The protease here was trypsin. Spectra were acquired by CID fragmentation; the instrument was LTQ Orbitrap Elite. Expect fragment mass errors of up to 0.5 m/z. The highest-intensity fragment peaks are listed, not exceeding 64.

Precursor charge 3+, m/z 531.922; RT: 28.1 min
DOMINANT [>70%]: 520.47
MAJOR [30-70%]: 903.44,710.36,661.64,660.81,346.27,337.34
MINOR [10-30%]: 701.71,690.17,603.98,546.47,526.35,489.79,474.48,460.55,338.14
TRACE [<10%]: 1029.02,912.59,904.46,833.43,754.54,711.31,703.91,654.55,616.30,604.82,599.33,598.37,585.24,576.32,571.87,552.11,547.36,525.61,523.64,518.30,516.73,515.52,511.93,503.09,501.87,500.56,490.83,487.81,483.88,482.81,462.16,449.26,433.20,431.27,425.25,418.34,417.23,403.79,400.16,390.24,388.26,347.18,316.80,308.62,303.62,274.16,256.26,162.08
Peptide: MAAPMLRW[Dioxidation]GC[Carbamidomethyl]RGR 80%
Annotation:
m/z 274.16: b3
m/z 388.26: y3
m/z 526.35: p-H2O³⁺
m/z 603.98: b10²⁺
m/z 660.81: y10²⁺
m/z 701.71: b12-H2O²⁺ or b12-NH3²⁺
m/z 710.36: b12²⁺